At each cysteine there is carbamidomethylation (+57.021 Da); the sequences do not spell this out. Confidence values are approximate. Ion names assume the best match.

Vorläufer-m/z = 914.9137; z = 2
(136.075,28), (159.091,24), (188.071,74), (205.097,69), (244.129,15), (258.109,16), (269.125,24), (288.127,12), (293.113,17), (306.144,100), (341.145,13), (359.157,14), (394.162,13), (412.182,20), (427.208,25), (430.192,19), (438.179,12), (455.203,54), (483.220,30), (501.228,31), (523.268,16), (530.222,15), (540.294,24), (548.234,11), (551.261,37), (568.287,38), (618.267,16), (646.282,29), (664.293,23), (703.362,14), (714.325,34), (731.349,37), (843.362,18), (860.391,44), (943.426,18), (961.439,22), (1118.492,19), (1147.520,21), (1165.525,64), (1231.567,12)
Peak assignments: 306.14 (y2), 205.10 (y1), 1165.53 (y9), 455.20 (internal PGNW), 568.29 (internal PGNWL), 731.35 (internal PGNWLY), 501.23 (b6), 483.22 (b6-H2O), 646.28 (b7-H2O), 136.08 (imm. Y), 159.09 (imm. W), 269.13 (internal PGN), 664.29 (b7), 1147.52 (y9-H2O), 412.18 (b5-H2O), 430.19 (b5), 1118.49 (b11), 293.11 (internal YE), 258.11 (b3), 244.13 (internal TAA), 359.16 (b4), 341.15 (b4-H2O), 394.16 (internal YET), 1231.57 (b12)
First choice: AGETAAYPGNWLYETW [almost certain, 99%]
Modified residues: none
Monoisotopic mass: 1827.8104 Da
Precursor mass error: +1.3 ppm
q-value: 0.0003
Cleavage: one end was not made by the enzyme

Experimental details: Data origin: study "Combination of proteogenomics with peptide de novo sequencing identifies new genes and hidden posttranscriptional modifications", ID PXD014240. This sample is of Sordaria macrospora origin. Sample conditions: strain: R19027 (wild type); genotype: wild type; genome: PRJNA391581; material: mycelium; time: 7 days; medium: BMM liquid medium; method: trypsin digestion, pH 8. Protein cleavage by trypsin.